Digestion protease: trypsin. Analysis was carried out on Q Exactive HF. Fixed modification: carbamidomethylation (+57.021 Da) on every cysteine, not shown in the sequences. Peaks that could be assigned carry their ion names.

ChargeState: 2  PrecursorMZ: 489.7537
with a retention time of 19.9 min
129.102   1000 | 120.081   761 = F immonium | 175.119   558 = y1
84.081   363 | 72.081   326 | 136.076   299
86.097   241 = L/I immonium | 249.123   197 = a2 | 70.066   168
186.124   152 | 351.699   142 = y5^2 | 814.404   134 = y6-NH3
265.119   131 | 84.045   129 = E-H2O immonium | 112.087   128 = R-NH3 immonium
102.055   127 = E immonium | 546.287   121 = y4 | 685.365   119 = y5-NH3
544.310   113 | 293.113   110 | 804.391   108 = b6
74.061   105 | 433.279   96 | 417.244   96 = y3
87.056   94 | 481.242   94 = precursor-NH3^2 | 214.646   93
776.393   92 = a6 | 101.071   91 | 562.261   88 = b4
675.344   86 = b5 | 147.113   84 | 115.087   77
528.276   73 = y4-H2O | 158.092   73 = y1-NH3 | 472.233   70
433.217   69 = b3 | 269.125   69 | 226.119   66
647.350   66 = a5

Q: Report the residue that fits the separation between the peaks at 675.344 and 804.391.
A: With a residue mass of 129.043, glutamate (E) matches the gap of 129.047.

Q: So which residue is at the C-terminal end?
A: It is arginine (R).

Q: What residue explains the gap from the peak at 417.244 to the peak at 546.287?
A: The gap is 129.043, which matches glutamate (E), residue mass 129.043.

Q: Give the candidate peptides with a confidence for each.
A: FERELER 98%

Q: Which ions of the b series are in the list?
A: b3, b4, b5 and b6.

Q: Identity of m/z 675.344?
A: m/z 675.344 is identified as b5, representing the first 5 residues (FEREL), charge 1+.

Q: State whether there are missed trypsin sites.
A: 1 missed: after R3.

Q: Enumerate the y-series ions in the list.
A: y1, y3, y4 and y5.